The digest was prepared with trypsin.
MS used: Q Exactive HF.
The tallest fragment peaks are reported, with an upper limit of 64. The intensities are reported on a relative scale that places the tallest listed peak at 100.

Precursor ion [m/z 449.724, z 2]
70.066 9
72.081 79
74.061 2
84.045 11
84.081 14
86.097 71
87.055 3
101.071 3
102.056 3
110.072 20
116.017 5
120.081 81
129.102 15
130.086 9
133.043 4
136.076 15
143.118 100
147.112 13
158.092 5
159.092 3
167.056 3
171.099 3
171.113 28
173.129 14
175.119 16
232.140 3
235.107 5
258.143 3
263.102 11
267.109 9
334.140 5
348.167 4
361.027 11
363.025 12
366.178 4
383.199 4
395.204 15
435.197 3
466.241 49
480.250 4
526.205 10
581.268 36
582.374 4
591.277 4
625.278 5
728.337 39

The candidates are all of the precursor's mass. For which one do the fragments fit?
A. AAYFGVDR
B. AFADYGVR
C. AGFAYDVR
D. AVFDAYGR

AVFDAYGR, listed as D. Series b and y, matched ions: 1 for A, 1 for B, 1 for C and 7 for D.

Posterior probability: 0.99
Peak identities:
- 72.081: imm. V
- 120.081: imm. F
- 136.076: imm. Y
- 143.118: a2
- 158.092: y1-17
- 171.113: b2
- 175.119: y1
- 232.140: y2
- 235.107: int. AY
- 263.102: int. FD
- 334.140: int. FDA
- 395.204: y3
- 466.241: y4
- 581.268: y5
- 728.337: y6